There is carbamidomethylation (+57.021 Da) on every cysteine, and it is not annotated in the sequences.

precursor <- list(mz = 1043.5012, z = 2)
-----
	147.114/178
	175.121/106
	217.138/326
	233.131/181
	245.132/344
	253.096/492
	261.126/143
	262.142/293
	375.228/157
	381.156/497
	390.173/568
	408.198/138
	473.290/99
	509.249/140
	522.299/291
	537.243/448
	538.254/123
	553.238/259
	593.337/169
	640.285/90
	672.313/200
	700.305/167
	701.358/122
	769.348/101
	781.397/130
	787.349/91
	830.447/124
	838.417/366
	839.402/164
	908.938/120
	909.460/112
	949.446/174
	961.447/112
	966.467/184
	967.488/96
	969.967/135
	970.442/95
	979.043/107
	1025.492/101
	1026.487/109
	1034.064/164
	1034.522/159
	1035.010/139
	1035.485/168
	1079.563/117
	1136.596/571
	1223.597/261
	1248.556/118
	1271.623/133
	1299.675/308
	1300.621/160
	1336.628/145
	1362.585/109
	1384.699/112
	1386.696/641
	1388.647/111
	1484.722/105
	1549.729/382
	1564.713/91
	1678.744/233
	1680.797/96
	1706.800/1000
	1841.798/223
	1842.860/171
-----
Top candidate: FPYEYSYGLQGGMAFLDK
Probability correct: 99%
Runners-up: none
Mods: none
Elemental formula: C99H136N20O28S
Precursor mass error: +15.6 ppm
Explained intensity: 55%
Backbone bonds with an ion: 17 of 17
Source protein: Atlastin-3 (ATL3, Q6DD88)
Residues: 217-234
Species: Homo sapiens
Cleavage: one end was not made by the enzyme
Order not fixed by the main ion series: none
What each peak is:
147.11,y1
217.14,a2
233.13,internal PY-CO
245.13,b2
261.13,internal PY
262.14,y2
375.23,y3
390.17,internal PYE
408.20,b3
509.25,a4
522.30,y4
537.24,b4
553.24,internal PYEY
593.34,y5
672.31,a5
700.31,b5
781.40,y7
787.35,b6
838.42,y8
949.45,y9-NH3
961.45,y17-NH3^2+
966.47,y9
969.97,y17^2+
1079.56,y10
1136.60,y11
1248.56,b10
1299.68,y12
1362.59,b12
1386.70,y13
1549.73,y14
1564.71,b14

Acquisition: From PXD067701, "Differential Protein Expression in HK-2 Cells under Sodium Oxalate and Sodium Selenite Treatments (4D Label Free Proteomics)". organism=Homo sapiens. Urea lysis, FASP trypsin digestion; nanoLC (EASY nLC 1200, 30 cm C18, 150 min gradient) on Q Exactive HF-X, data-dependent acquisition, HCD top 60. Experimental condition: strain: HK-2; material: cells. The sample was digested using trypsin. For these spectra the fragmentation method was HCD.